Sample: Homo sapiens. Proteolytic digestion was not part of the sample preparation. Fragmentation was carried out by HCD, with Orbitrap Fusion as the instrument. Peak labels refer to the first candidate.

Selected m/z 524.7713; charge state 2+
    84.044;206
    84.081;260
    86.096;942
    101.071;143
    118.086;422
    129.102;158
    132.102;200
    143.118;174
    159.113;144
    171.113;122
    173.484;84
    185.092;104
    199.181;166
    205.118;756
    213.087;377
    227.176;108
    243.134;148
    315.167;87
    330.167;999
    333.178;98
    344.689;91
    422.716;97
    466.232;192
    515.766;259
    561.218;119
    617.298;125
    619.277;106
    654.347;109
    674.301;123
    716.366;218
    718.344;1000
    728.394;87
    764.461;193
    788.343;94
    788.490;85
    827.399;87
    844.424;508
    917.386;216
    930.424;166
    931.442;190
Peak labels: immonium E-H2O (84.044); immonium L/I (86.096); immonium Q (101.071); y1 (118.086); a2 (199.181); y2 (205.118); b2 (227.176); internal-LE (243.134); y3-H2O (315.167); y3 (333.178); p-H2O++ (515.766); b5 (617.298); b6 (716.366); b7-NH3 (827.399); b7 (844.424)
What it could be:
1) ILEM(+15.99)NVQSV, 0.99
PTMs: oxidation on M4
Chemical formula: C44H77N11O16S
Matched intensity: 44%
Protein match: Vacuolar protein sorting-associated protein 52 homolog (VPS52, Q8N1B4)
Residues: 483-491
Observed mass: 1047.528 Da
Residues the ladder does not order: E3-N5